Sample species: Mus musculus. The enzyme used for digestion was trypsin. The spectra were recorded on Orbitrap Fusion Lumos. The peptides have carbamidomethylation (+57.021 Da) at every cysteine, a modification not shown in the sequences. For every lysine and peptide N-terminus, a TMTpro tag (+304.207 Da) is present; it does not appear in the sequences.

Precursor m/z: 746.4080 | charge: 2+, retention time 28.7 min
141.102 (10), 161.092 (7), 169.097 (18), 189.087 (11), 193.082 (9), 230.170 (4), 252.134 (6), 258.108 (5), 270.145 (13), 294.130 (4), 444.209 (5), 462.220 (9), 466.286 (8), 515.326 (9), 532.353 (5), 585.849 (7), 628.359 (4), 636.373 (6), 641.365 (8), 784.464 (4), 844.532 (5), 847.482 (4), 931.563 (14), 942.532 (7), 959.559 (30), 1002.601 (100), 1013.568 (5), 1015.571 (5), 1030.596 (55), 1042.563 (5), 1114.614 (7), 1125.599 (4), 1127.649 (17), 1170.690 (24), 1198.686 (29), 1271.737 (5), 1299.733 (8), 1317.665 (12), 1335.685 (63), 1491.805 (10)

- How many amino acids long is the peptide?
  Residue count: 13.

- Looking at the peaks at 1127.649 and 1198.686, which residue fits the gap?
  Difference 71.037, in line with alanine (A) (residue mass 71.037).

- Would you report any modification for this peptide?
  No modifications to list.

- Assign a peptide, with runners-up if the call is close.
  - ARPATASAPATSS [99%]

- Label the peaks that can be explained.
    1002.601 a8
  1030.596 b8
  959.559 b7
  1198.686 b10
  1170.690 a10
  1127.649 b9
  931.563 a7
  270.145 internal PAT
  1491.805 precursor
  462.220 y5
  515.326 b2-NH3
  193.082 y2
  1299.733 b11
  641.365 b11-H2O++
  942.532 b7-NH3
  252.134 internal PAT-H2O
  532.353 b2
  1013.568 b8-NH3
  1271.737 a11
  444.209 y5-H2O
  784.464 b5-NH3
  294.130 y3

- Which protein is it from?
  Non-structural maintenance of chromosomes element 3 homolog (Nsmce3, Q9CPR8), residues 267 to 279.

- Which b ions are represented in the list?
  b2, b7, b8, b9, b10 and b11.

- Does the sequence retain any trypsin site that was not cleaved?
  No, none.

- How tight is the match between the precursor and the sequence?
  Calculated m/z 746.4080 implies an error of +0.1 ppm.